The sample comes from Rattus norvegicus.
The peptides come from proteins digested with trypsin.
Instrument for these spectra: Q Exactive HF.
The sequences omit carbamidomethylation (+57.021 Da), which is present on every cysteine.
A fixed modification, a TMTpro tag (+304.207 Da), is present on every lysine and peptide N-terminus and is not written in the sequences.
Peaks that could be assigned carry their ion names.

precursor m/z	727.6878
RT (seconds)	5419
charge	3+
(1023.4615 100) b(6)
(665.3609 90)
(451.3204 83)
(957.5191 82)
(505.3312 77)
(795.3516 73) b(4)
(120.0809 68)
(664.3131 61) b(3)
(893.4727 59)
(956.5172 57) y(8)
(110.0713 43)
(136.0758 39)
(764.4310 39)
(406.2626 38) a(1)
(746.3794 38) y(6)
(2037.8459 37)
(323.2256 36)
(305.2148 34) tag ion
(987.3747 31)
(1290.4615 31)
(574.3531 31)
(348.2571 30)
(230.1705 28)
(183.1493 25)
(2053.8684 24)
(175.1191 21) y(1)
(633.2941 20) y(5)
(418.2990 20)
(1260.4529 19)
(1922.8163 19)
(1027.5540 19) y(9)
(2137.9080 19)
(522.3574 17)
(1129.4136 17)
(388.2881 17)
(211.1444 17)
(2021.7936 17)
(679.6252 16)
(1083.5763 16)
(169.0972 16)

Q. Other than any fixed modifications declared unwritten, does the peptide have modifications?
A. Nope.

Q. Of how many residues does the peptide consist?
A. Number of residues: 16.

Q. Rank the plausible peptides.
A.
* EDDMLDMAPLLQENSR, 99%

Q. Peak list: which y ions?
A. y1, y5, y6, y8 and y9.